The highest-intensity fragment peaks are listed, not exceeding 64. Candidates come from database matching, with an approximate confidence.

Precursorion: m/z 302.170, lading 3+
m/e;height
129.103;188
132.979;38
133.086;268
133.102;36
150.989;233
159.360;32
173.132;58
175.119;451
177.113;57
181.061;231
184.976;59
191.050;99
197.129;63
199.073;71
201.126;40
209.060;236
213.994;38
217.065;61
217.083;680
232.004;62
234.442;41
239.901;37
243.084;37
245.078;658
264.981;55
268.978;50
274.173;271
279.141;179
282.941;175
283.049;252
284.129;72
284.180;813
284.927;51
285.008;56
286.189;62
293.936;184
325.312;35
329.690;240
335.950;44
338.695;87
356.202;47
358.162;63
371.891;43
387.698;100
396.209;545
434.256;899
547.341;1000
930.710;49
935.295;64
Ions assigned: 175.119 (y1), 434.256 (y3), 547.341 (y4), 274.173 (y4^2), 338.695 (y5^2), 396.209 (y6^2), 358.162 (b3), 286.189 (y2-NH3), 329.690 (y5-H2O^2), 387.698 (y6-NH3^2), 201.126 (a2), 217.083 (int. DE-CO), 245.078 (int. DE)
Proposed sequence: IDEIMKR (prob. 0.99)
Modifications: none; Formula: C38H69N11O12S; Theoretical neutral mass: 903.4848 Da; Matched intensity: 55%; From protein: MAP7 domain-containing protein 2 (MAP7D2, Q96T17); Protein's organism: Homo sapiens; Precursor neutral mass: 903.488 Da

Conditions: Sample species: Homo sapiens. Digest: trypsin. Precursors were fragmented using HCD.